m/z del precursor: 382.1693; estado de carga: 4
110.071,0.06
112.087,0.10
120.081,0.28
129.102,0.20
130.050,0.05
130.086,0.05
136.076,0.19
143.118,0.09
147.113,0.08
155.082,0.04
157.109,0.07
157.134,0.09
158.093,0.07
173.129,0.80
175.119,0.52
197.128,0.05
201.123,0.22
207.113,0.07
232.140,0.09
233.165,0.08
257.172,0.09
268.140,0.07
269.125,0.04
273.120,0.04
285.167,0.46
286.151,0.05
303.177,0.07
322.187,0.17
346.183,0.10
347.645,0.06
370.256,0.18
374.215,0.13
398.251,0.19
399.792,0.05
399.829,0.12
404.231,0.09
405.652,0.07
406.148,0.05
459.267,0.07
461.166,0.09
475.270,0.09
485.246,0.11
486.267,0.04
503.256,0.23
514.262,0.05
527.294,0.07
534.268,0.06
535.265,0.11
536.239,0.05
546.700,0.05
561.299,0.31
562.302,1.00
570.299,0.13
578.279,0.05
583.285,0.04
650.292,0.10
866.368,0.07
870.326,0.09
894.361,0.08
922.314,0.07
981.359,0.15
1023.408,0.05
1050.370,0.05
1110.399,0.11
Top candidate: RQLEEAEEEAQR + a calcium ion in place of two protons (+37.947 Da) (site open) (90%)
From protein: Myosin-9 (MYH9, P35579); Position in protein: 1877-1888; Organism: Homo sapiens; Measured neutral mass: 1524.648 Da
Annotated peaks: {"175.12": "y1", "285.17": "b2", "503.26": "y4", "398.25": "b3", "370.26": "a3", "981.36": "y8-H2O", "374.22": "y3", "485.25": "y4-H2O", "1110.40": "y9-H2O", "112.09": "imm R-NH3", "257.17": "a2", "894.36": "b7", "303.18": "y2", "158.09": "y1-NH3", "157.11": "y1-H2O", "268.14": "b2-NH3", "527.29": "b4", "866.37": "a7", "347.65": "b5^2+", "286.15": "y2-NH3", "1023.41": "b8"}

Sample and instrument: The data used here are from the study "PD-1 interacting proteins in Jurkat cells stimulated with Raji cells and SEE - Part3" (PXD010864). Sample organism: Homo sapiens. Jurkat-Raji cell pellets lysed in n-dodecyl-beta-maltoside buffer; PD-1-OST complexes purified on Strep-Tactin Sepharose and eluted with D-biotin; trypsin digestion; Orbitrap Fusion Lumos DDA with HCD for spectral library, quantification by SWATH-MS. Sample conditions: strain: Jurkat T cells with Raji B cells; material: cell lysate; extract: Strep-Tactin affinity purification of PD-1 complexes. Digest: trypsin. Run on Orbitrap Fusion Lumos. Charge deconvolution was applied to those fragments whose charge was readable.